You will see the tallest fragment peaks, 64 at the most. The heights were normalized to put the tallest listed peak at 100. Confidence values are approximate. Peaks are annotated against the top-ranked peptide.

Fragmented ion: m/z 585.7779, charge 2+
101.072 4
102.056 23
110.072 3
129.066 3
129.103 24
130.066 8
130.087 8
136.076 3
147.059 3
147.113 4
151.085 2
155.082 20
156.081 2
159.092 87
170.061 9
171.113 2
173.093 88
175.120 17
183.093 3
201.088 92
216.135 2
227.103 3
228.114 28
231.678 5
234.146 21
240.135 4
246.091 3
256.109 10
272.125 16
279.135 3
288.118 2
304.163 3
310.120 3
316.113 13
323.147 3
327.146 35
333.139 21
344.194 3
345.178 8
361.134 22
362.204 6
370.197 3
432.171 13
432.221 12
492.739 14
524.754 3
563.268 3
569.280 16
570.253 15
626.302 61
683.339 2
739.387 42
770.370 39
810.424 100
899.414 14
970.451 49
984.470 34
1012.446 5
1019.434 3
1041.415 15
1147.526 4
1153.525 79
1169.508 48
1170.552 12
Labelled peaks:
y7 810.424
imm(W) 159.092
y5 626.302
y6 739.387
y8 984.470
imm(E) 102.056
b2 361.134
a2 333.139
y1 175.120
y4 569.280
y8++ 492.739
b3 432.171
y3 432.221
parent 1170.552
imm(Q) 101.072
y6++ 370.197
y2 304.163
int. GHQ 323.147
imm(H) 110.072
First choice: WC[+71.0371]AIGHQER (very likely, 90%)
Mods: propionamide on C2; Elemental formula: C50H75N17O14S; Calculated mass: 1169.5400 Da; Error: +1.1 ppm; Share of listed intensity explained: 41%; Bond coverage: 8 of 8; Protein: Serotransferrin (TF, Q29443); Species: Bos taurus; Observed mass: 1169.541 Da

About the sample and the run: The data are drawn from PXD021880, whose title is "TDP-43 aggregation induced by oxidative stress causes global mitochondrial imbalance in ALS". Biological source: Mus musculus. Protein digestion was performed with trypsin. Acquisition was done on Q Exactive HF. Charge deconvolution was applied to those fragments whose charge was readable.